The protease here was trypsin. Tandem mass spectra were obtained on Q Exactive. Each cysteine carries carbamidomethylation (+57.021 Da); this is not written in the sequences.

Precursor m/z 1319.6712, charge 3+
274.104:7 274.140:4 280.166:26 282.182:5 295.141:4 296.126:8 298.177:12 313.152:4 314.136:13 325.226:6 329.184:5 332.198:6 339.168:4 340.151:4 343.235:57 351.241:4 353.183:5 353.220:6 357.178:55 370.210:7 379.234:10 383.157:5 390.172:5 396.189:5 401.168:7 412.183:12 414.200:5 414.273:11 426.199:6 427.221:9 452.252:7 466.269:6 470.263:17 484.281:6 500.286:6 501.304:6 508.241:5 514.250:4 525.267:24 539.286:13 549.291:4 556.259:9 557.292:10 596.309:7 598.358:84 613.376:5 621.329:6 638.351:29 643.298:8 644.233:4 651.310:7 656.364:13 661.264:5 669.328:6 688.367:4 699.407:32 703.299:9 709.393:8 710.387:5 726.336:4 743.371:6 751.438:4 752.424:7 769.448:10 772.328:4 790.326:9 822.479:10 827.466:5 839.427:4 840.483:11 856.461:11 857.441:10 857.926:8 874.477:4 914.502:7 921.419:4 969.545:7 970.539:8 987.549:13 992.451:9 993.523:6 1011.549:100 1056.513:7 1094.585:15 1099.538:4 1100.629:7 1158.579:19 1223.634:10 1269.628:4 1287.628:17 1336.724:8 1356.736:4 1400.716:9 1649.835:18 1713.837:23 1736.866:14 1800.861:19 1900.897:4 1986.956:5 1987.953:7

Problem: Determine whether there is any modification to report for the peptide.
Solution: Yes, it carries oxidation on M27.

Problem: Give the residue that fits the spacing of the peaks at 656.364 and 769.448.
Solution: The gap is 113.084, which matches leucine or isoleucine (L/I), residue mass 113.084.

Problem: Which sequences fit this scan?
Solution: NEILSVIAFLQQMSGEPISVSPSELEM(ox)PSQTPSAPVK
Conf.: almost certain

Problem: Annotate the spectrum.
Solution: 274.104 is int SGE | 274.140 is int SVS | 280.166 is int PIS-H2O | 295.141 is int PSQ-H2O | 296.126 is int PSE-H2O | 298.177 is int PIS | 313.152 is int PSQ | 314.136 is int PSE | 325.226 is y(3)-H2O | 329.184 is a(3) | 332.198 is int IAF | 339.168 is b(3)-H2O | 340.151 is b(3)-NH3 | 343.235 is y(3) | 353.183 is int PSAP | 357.178 is b(3) | 370.210 is int LQQ | 390.172 is int LEM(ox) | 401.168 is int SPSE | 414.200 is int PSQT | 414.273 is y(4) | 427.221 is int EPIS | 452.252 is b(4)-H2O | 470.263 is b(4) | 484.281 is y(5)-NH3 | 501.304 is y(5) | 539.286 is b(5)-H2O | 556.259 is int PSELE | 557.292 is b(5) | 598.358 is y(6) | 638.351 is b(6)-H2O | 656.364 is b(6) | 699.407 is y(7) | 703.299 is int PSELEM(ox) | 751.438 is b(7)-H2O | 752.424 is b(7)-NH3 | 769.448 is b(7) | 822.479 is b(8)-H2O | 827.466 is y(8) | 840.483 is b(8) | 914.502 is y(9) | 969.545 is b(9)-H2O | 970.539 is b(9)-NH3 | 987.549 is b(9) | 1011.549 is y(10) | 1094.585 is y(11)-CH4SO | 1100.629 is b(10) | 1158.579 is y(11) | 1223.634 is y(12)-CH4SO | 1269.628 is y(12)-H2O | 1287.628 is y(12) | 1400.716 is y(13) | 1649.835 is y(16)-CH4SO | 1713.837 is y(16) | 1736.866 is y(17)-CH4SO | 1800.861 is y(17) | 1986.956 is y(19) | 1987.953 is y(19) isotope

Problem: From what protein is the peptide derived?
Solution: Putative Cytochrome c (NITMOv2_0738, A0A0K2G8I9), residues 158 to 194.

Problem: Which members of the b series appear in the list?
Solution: b3, b4, b5, b6, b7, b8, b9 and b10.

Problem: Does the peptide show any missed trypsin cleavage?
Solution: No site was missed.

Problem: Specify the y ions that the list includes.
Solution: y3, y4, y5, y6, y7, y8, y9, y10, y11, y12, y13, y16, y17 and y19.